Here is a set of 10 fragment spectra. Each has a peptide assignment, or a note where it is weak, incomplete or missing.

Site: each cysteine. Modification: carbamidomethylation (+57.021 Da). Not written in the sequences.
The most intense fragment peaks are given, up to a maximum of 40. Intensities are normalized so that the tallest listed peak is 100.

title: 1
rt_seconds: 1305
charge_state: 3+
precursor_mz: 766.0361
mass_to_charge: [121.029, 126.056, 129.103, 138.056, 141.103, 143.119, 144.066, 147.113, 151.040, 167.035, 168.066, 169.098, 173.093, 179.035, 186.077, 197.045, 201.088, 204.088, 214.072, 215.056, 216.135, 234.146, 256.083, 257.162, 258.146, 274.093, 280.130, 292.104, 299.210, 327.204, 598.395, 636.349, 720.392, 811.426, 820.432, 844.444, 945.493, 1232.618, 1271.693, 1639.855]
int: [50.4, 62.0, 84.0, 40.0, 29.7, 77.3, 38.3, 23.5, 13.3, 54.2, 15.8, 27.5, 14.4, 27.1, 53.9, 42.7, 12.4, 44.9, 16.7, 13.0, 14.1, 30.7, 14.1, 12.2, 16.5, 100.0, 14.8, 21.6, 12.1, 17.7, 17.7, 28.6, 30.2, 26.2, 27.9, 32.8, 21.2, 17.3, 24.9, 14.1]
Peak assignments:
y1 +K: 147.113
y2 +S: 234.146
y8: 844.444
y9 +T: 945.493
y12 +PTK: 1271.693
y12²⁺: 636.349
y14²⁺ +PA: 720.392
b2 +EA: 201.088
y1-H2O: 129.103
y2-H2O: 216.135
b3-H2O: 280.130
a2: 173.093
HexNAc fragment oxonium: 138.056
HexNAc fragment oxonium: 144.066
HexNAc-2H2O oxonium: 168.066
HexNAc-H2O oxonium: 186.077
HexNAc oxonium: 204.088
NeuAc-H2O oxonium: 274.093
NeuAc oxonium: 292.104
Y0²⁺: 820.432
Y0: 1639.855
internal AP-CO: 141.103
internal AP: 169.098
internal PTK: 327.204
Putative peptide: EAPAPTKTPVAVDESK plus O-linked sugar of composition HexNAc1Hex1NeuAc1 (+656.228 Da), site not determined
Estimated confidence: highly likely
Other possibilities: -

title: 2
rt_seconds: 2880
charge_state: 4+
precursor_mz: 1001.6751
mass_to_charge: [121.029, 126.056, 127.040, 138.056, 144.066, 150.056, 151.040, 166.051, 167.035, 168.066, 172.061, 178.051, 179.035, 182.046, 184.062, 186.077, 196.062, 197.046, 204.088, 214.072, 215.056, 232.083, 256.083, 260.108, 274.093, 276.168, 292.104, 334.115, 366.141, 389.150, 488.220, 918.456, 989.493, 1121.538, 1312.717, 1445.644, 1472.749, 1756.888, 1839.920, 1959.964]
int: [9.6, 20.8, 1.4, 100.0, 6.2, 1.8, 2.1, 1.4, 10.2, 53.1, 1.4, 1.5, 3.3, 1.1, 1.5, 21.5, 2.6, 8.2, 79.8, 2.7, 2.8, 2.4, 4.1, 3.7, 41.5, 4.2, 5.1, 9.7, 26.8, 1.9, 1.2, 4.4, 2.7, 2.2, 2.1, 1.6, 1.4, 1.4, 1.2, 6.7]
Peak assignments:
y2 +TR: 276.168
b2 +VC: 260.108
b4 +LD: 488.220
b10-H2O: 1121.538
HexNAc fragment oxonium: 138.056
HexNAc fragment oxonium: 144.066
HexNAc-2H2O oxonium: 168.066
HexNAc-H2O oxonium: 186.077
HexNAc oxonium: 204.088
NeuAc-H2O oxonium: 274.093
NeuAc oxonium: 292.104
HexHexNAc oxonium: 366.141
Y0: 1756.888
Y1: 1959.964
internal CLD: 389.150
Putative peptide: VCLDCPLLAPLN[Glycan:HexNAc5Hex4NeuAc2]DTR selected as M+1
Estimated confidence: highly likely
Other possibilities: -

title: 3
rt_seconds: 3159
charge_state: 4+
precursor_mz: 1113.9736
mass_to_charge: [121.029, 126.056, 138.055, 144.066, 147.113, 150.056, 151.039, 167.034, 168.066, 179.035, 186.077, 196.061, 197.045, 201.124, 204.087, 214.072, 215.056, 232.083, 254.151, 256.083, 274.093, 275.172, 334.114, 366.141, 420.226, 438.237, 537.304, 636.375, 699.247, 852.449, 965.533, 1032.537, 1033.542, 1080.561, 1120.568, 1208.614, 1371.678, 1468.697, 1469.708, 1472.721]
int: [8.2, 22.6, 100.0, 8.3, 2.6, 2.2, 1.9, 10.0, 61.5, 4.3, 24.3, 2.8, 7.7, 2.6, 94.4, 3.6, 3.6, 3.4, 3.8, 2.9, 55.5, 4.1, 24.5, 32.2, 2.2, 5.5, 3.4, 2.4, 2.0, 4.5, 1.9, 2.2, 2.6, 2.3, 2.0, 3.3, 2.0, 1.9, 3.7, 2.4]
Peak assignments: nothing assigned
Putative peptide: no peptide assigned

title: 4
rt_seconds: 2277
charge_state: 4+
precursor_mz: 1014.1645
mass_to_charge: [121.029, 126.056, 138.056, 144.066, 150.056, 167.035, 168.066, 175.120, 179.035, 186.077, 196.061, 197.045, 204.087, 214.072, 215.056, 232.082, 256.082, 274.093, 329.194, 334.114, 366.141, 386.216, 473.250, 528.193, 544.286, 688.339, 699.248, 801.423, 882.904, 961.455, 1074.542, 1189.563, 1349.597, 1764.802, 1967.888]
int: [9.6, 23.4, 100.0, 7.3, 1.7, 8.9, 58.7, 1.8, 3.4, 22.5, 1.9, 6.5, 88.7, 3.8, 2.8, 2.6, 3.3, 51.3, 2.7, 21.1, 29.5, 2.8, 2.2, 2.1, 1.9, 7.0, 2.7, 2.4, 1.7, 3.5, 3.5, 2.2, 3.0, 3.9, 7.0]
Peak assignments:
y1 +R: 175.120
y3 +PG: 329.194
y4 +G: 386.216
y5 +S: 473.250
y6 +A: 544.286
y8 +GS: 688.339
y9 +I: 801.423
y10 +C: 961.455
y11 +L: 1074.542
y12 +D: 1189.563
y13 +C: 1349.597
HexNAc fragment oxonium: 138.056
HexNAc fragment oxonium: 144.066
HexNAc-2H2O oxonium: 168.066
HexNAc-H2O oxonium: 186.077
HexNAc oxonium: 204.087
NeuAc-H2O oxonium: 274.093
HexHexNAc oxonium: 366.141
Hex2HexNAc oxonium: 528.193
Y0²⁺: 882.904
Y0: 1764.802
Y1: 1967.888
Putative peptide: NSTLCDLCIGSASGPGR with an N-glycan of about 2288 Da, composition not settled, taking the precursor as the M+1 isotope peak
Estimated confidence: highly likely
Other possibilities: -

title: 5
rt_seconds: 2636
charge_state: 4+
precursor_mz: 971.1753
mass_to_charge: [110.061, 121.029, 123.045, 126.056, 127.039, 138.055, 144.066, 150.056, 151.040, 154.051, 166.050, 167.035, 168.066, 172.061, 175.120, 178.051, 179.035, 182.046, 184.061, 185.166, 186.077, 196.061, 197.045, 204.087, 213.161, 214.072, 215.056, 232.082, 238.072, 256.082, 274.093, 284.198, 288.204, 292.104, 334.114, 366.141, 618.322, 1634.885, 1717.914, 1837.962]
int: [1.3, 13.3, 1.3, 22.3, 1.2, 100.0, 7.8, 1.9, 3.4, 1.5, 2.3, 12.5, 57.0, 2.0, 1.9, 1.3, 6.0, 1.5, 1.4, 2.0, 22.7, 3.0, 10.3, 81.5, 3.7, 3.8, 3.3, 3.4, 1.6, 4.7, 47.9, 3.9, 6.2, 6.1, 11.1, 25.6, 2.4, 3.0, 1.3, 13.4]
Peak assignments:
y1 +R: 175.120
y2 +L: 288.204
y5 +SQD: 618.322
b2 +VL: 213.161
b3 +A: 284.198
a2: 185.166
HexNAc fragment oxonium: 138.055
HexNAc fragment oxonium: 144.066
HexNAc-2H2O oxonium: 168.066
HexNAc-H2O oxonium: 186.077
HexNAc oxonium: 204.087
NeuAc-H2O oxonium: 274.093
NeuAc oxonium: 292.104
HexHexNAc oxonium: 366.141
Y0: 1634.885
Y1: 1837.962
Putative peptide: VLAITYLN[Glycan:HexNAc5Hex4NeuAc2]ESQDLR selected as M+1
Estimated confidence: highly likely
Other possibilities: -

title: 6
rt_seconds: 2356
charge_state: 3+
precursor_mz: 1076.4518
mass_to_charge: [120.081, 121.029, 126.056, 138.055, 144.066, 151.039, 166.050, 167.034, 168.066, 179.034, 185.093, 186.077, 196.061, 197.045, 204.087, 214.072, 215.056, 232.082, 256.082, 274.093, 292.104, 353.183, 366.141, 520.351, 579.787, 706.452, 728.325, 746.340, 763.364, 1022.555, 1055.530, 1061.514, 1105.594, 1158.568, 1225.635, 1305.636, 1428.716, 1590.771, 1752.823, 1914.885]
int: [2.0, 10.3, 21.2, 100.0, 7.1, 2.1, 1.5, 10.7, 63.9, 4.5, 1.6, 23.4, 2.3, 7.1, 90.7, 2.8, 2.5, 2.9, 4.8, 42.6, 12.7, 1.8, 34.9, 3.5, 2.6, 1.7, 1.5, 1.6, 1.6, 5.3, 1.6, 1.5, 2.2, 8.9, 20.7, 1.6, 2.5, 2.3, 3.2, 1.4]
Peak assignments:
y4: 520.351
y6 +SV: 706.452
b7: 763.364
b7-NH3: 746.340
HexNAc fragment oxonium: 138.055
HexNAc fragment oxonium: 144.066
HexNAc-2H2O oxonium: 168.066
HexNAc-H2O oxonium: 186.077
HexNAc oxonium: 204.087
NeuAc-H2O oxonium: 274.093
NeuAc oxonium: 292.104
HexHexNAc oxonium: 366.141
Y0: 1022.555
Y1: 1225.635
Y2: 1428.716
Y3: 1590.771
Y4: 1752.823
Y5: 1914.885
immonium F: 120.081
Putative peptide: SN[Glycan:HexNAc4Hex5NeuAc2]DSVFLIK
Estimated confidence: highly likely
Other possibilities: -

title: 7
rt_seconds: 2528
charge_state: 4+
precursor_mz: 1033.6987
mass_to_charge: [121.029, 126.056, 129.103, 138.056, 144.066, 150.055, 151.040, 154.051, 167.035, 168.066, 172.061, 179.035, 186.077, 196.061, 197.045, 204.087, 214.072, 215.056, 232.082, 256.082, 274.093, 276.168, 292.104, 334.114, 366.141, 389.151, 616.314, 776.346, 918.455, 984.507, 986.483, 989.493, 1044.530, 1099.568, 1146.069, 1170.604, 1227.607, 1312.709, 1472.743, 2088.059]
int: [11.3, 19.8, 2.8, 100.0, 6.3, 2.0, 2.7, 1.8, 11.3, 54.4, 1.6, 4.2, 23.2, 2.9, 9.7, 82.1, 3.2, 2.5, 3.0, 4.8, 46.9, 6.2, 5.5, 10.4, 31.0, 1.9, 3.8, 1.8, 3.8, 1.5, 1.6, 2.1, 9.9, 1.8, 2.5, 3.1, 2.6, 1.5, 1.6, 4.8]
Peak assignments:
y2 +TR: 276.168
b5: 616.314
b6 +C: 776.346
b8 +PL: 986.483
b9 +L: 1099.568
b10 +A: 1170.604
HexNAc fragment oxonium: 138.056
HexNAc fragment oxonium: 144.066
HexNAc-2H2O oxonium: 168.066
HexNAc-H2O oxonium: 186.077
HexNAc oxonium: 204.087
NeuAc-H2O oxonium: 274.093
NeuAc oxonium: 292.104
HexHexNAc oxonium: 366.141
Y1²⁺: 1044.530
Y2²⁺: 1146.069
Y1: 2088.059
internal CLD: 389.151
Putative peptide: KVCLDCPLLAPLN[Glycan:HexNAc5Hex4NeuAc2]DTR selected as M+1
Estimated confidence: highly likely
Other possibilities: -

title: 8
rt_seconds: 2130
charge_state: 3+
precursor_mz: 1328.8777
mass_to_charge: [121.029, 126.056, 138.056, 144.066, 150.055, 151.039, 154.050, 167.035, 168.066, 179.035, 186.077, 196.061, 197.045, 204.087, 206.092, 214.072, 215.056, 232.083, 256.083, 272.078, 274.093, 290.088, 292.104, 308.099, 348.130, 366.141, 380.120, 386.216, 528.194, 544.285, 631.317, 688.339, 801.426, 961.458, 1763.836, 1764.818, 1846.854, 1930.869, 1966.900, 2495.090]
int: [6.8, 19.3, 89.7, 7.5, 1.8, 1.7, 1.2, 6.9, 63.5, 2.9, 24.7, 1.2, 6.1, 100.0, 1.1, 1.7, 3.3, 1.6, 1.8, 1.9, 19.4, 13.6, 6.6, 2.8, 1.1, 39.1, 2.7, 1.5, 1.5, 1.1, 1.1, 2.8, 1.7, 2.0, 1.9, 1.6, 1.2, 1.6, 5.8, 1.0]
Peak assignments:
y4: 386.216
y6 +AS: 544.285
y7 +S: 631.317
y8 +G: 688.339
y9 +I: 801.426
y10 +C: 961.458
HexNAc fragment oxonium: 138.056
HexNAc fragment oxonium: 144.066
HexNAc-2H2O oxonium: 168.066
HexNAc-H2O oxonium: 186.077
HexNAc oxonium: 204.087
NeuGc-H2O oxonium: 290.088
NeuGc oxonium: 308.099
HexHexNAc oxonium: 366.141
Hex2HexNAc oxonium: 528.194
Y0: 1763.836
Y1: 1966.900
Putative peptide: NSTLCNLCIGSASGPGR with an N-glycan of about 2221 Da, composition not settled
Estimated confidence: highly likely
Other possibilities: -

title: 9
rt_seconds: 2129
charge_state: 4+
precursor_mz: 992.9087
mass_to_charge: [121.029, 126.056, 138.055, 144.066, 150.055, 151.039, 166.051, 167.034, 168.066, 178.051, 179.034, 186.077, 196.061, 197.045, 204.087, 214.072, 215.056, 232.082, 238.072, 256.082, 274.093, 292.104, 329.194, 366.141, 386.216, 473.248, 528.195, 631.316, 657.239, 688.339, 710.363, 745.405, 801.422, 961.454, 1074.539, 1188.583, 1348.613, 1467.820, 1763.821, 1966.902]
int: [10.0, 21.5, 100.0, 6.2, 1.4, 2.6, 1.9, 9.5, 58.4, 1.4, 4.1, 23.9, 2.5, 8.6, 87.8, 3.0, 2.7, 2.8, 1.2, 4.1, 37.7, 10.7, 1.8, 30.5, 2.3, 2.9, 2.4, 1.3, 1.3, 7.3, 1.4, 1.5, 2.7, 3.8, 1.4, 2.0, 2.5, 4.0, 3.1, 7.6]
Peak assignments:
y3 +PGR: 329.194
y4 +G: 386.216
y5 +S: 473.248
y7 +SA: 631.316
y8 +G: 688.339
y9 +I: 801.422
y10 +C: 961.454
y11 +L: 1074.539
y12 +N: 1188.583
y13 +C: 1348.613
HexNAc fragment oxonium: 138.055
HexNAc fragment oxonium: 144.066
HexNAc-2H2O oxonium: 168.066
HexNAc-H2O oxonium: 186.077
HexNAc oxonium: 204.087
NeuAc-H2O oxonium: 274.093
NeuAc oxonium: 292.104
HexHexNAc oxonium: 366.141
Hex2HexNAc oxonium: 528.195
HexHexNAcNeuAc oxonium: 657.239
Y0: 1763.821
Y1: 1966.902
Putative peptide: NSTLCNLCIGSASGPGR, carrying an N-glycan of composition HexNAc4Hex5NeuAc2 (+2204.772 Da) at an undetermined site
Estimated confidence: highly likely
Other possibilities: -

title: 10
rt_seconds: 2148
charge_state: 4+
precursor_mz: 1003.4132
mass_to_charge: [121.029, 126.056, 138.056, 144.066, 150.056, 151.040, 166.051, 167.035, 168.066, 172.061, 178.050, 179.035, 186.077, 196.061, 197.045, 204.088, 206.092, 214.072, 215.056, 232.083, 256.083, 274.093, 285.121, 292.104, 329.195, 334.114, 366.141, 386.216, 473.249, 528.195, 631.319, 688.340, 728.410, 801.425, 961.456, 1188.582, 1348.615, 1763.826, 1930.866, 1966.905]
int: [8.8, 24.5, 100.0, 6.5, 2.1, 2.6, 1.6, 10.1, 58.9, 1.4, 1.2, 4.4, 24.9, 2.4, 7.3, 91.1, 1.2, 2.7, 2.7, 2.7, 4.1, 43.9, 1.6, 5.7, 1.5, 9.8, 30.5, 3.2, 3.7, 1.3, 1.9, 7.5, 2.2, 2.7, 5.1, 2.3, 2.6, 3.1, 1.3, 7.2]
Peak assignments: nothing assigned
Putative peptide: no peptide assigned

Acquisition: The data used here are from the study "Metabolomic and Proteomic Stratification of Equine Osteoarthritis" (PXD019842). This one is from Equus caballus. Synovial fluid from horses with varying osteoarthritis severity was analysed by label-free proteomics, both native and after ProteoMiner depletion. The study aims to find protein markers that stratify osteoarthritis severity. The proteins were cleaved with trypsin. Spectrometer: Q Exactive.